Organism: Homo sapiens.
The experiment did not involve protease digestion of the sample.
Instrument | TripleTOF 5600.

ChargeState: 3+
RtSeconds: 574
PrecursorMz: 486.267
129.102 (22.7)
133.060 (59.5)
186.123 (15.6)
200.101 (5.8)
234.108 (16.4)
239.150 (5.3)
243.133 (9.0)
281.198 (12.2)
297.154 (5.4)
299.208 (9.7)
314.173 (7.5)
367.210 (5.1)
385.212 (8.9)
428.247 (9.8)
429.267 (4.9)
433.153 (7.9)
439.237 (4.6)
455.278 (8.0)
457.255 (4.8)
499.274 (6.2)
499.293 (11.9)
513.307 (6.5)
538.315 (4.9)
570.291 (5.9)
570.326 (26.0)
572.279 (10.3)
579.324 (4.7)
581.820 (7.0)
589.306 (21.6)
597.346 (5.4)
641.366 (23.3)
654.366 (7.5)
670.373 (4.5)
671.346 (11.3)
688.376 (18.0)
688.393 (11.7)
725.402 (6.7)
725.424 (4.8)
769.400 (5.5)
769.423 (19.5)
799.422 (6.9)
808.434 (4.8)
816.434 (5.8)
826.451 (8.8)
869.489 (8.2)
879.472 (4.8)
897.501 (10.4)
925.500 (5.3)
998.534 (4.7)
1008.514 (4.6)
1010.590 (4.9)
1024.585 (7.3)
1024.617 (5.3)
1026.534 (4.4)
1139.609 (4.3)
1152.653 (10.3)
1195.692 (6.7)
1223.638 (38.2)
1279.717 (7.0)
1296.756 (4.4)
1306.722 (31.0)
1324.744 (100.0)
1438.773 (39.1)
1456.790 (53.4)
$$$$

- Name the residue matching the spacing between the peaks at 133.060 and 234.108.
  The spacing comes out at 101.048. That corresponds to threonine (T), residue mass 101.048.

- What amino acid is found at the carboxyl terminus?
  It is asparagine (N).

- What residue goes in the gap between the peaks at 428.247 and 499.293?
  Observed difference: 71.046. Matching residue: alanine (A). Residue mass: 71.037.

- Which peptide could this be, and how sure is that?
  GKLEAAAQVRQATN
Probability correct: 0.99

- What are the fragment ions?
  133.060 is y_1; 234.108 is y_2; 589.306 is y_5; 688.376 is y_6; 816.434 is y_7; 186.123 is b_2; 299.208 is b_3; 428.247 is b_4; 499.293 is b_5; 570.326 is b_6; 641.366 is b_7; 769.423 is b_8; 385.212 is b_8++; 1024.585 is b_10; 1152.653 is b_11; 1324.744 is b_13; 572.279 is y_5-NH3; 670.373 is y_6-H2O; 671.346 is y_6-NH3; 281.198 is b_3-H2O; 1306.722 is b_13-H2O; 654.366 is b_13-NH3++; 1456.790 is parent; 243.133 is internal LE; 314.173 is internal LEA; 457.255 is internal RQAT